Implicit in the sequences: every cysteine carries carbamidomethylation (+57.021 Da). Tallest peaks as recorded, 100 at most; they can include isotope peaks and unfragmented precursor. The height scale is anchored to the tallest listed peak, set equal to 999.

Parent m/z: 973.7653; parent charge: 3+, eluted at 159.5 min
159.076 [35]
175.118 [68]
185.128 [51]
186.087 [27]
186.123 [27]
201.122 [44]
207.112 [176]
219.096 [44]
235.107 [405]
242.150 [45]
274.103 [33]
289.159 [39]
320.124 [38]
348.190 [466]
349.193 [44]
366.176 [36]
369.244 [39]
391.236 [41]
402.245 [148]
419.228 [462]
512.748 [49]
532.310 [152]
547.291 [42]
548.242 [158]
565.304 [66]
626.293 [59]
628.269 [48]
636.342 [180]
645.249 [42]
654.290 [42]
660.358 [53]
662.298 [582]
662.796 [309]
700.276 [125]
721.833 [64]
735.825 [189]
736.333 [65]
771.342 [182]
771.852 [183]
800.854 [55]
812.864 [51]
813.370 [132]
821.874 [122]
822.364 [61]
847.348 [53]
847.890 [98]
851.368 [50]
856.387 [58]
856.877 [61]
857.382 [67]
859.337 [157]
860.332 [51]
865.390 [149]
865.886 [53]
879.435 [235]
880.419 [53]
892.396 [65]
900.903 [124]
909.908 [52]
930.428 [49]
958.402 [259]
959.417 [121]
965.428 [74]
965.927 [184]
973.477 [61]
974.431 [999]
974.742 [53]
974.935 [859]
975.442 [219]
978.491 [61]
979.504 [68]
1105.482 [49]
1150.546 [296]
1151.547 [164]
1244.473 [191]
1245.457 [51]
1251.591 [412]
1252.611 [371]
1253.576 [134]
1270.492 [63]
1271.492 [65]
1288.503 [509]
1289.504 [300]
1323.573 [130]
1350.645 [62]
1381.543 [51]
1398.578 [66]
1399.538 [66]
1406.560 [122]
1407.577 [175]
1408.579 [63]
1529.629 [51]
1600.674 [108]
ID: IDHFDCAVFDGEYVTGDVNEAYLNR (99%)
Intensity explained: 26%
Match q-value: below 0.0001
Species: Pseudomonas aeruginosa
Precursor neutral mass: 2918.274 Da
Peaks accounted for:
ion	m/z
y1 +R	175.118
y2 +N	289.159
y3 +L	402.245
y4 +Y	565.304
y5 +A	636.342
y7 +NE	879.435
y8 +V	978.491
y10 +GD	1150.546
y11 +T	1251.591
y11++	626.293
y12 +V	1350.645
y14++ +EY	821.874
b3 +IDH	366.176
b5 +FD	628.269
b7 +CA	859.337
b8 +V	958.402
b9 +F	1105.482
b12 +DGE	1406.560
y14-H2O++	812.864
y14-NH3++	813.370
a2	201.122
int. TGD	274.103
int. FDG	320.124
int. AYL	348.190
int. AYL M+1	349.193
y10 M+1	1151.547

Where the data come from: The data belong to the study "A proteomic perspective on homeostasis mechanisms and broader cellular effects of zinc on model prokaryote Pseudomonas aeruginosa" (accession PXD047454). Taxon: Pseudomonas aeruginosa PAO1. The sample: material: cells; medium: M9 minimal medium; time: 16 h (mid-log phase). Enzyme: trypsin. What were the spectra measured on? Q Exactive.